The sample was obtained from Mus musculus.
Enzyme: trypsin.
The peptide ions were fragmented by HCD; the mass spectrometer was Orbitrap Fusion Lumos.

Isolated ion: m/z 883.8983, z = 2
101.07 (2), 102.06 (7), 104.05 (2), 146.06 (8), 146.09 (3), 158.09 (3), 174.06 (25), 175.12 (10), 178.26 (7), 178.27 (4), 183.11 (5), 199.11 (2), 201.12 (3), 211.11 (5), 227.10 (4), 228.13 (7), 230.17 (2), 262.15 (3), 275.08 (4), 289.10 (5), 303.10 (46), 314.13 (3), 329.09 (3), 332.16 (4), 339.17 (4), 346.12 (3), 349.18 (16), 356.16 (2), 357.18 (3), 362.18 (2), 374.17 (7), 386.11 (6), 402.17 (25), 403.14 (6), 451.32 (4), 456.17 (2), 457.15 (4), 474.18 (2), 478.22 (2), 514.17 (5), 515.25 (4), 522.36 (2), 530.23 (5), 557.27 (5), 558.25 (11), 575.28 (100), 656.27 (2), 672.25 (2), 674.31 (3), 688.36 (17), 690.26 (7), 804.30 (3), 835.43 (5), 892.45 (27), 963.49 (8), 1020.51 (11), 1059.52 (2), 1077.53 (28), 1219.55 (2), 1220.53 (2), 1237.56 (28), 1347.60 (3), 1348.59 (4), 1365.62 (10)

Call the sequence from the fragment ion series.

The precursor has m/z 883.8983 and charge 2+, which gives a neutral mass of 1765.782 Da.

In the y series, reading runs from the C-terminus and begins at water plus a proton (19.018):
y1 175.12: +156.10 = R
y2 262.15: +87.03 = S
y3 349.18: +87.03 = S
y4 478.22: +129.04 = E
y5 575.28: +97.06 = P
y6 688.36: +113.08 = L/I
y7 835.43: +147.07 = F
y8 892.45: +57.02 = G
y9 963.49: +71.04 = A
y10 1020.51: +57.02 = G
y11 1077.53: +57.02 = G
y12 1237.56: +160.03 = C(+57.02)
y13 1365.62: +128.06 = Q
Whole peptide (MH+) minus the last y ion: 401.17 = an open gap

b ladder from the N-terminus, baseline proton = 1.007:
b1 174.06: +173.05 = M with the terminal +42.01
b2 303.10: +129.04 = E
b3 402.17: +99.07 = V
b4 530.23: +128.06 = Q
b5 690.26: +160.03 = C(+57.02)
b 804.30: +114.04 = maybe N, or G + G

Calculated mass 1765.776 Da; matched peptide [+42.0106]-MEVQC[+57.0215]GGAGFIPESSR. These steps cannot tell L from I.

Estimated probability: 99%
Peak labels:
101.07 Imm-Q
102.06 Imm-E
104.05 Imm-M
146.06 a1+
158.09 y1-NH3+
174.06 b1+
175.12 y1+
199.11 internal PE-CO
227.10 internal PE
228.13 internal VQ
262.15 y2+
275.08 internal C[+57.0215]GG
289.10 internal QC[+57.0215]
303.10 b2+
314.13 internal PES
332.16 y3-NH3+
339.17 internal EVQ-H2O
346.12 internal QC[+57.0215]G
349.18 y3+
357.18 internal EVQ
374.17 a3+
402.17 b3+
403.14 internal QC[+57.0215]GG
478.22 y4+
530.23 b4+
557.27 y5-H2O+
558.25 y5-NH3+
575.28 y5+
672.25 b5-H2O+
674.31 y13-H2O++
688.36 y6+
690.26 b5+
804.30 b7+
835.43 y7+
892.45 y8+
963.49 y9+
1020.51 y10+
1059.52 y11-H2O+
1077.53 y11+
1219.55 y12-H2O+
1220.53 y12-NH3+
1237.56 y12+
1347.60 y13-H2O+
1348.59 y13-NH3+
1365.62 y13+